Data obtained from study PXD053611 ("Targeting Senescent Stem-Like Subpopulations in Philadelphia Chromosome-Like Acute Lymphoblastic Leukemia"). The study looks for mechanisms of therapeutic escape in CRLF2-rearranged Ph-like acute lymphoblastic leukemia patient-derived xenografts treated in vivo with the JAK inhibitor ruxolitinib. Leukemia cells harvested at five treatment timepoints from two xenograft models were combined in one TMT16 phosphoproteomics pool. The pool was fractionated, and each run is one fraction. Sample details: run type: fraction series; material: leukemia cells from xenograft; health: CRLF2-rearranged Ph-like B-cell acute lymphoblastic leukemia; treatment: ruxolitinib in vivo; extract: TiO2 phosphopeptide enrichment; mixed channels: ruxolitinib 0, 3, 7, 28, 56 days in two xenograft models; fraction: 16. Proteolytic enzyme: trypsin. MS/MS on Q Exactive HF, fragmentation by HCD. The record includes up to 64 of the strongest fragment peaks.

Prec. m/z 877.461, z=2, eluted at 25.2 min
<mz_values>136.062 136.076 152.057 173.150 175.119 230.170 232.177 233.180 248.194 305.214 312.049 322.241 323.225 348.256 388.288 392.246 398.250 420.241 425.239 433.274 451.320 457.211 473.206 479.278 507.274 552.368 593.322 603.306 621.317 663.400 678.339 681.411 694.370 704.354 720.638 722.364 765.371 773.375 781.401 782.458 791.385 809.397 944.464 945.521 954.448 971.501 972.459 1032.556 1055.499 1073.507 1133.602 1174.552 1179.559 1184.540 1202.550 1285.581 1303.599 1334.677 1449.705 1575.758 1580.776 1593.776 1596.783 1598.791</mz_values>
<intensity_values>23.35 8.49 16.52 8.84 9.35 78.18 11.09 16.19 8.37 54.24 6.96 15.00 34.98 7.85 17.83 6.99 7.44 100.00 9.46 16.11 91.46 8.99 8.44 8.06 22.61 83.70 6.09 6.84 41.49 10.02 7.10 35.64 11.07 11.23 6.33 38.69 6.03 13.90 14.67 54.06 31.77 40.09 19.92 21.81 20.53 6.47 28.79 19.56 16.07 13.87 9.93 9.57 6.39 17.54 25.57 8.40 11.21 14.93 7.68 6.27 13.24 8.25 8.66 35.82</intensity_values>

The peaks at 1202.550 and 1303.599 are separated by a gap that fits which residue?
Here the gap is 101.049, a match for threonine (T) with its residue mass of 101.048.

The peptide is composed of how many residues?
It has 10 residues.

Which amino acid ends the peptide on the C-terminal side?
K, lysine.

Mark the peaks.
* 451.320 = y1 +K[+304.2071]
* 552.368 = y2 +T
* 681.411 = y3 +E
* 782.458 = y4 +T
* 945.521 = y5 +Y
* 1032.556 = y6 +S
* 1133.602 = y7 +T
* 1334.677 = y9 +SN
* 420.241 = b1 +[+304.2071]-D
* 507.274 = b2 +S
* 621.317 = b3 +N
* 722.364 = b4 +T
* 809.397 = b5 +S
* 972.459 = b6 +Y
* 1073.507 = b7 +T
* 1202.550 = b8 +E
* 1303.599 = b9 +T
* 663.400 = y3-18
* 603.306 = b3-18
* 704.354 = b4-18
* 791.385 = b5-18
* 954.448 = b6-18
* 1055.499 = b7-18
* 1184.540 = b8-18
* 1285.581 = b9-18
* 392.246 = a1
* 479.278 = a2
* 593.322 = a3
* 694.370 = a4
* 781.401 = a5
* 944.464 = a6
* 1174.552 = a8
* 136.076 = immonium Y
* 305.214 = cleaved tag

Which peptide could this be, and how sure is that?
1. [+304.2071]-DSNTSYTETK[+304.2071]	secure

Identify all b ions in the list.
b1, b2, b3, b4, b5, b6, b7, b8 and b9.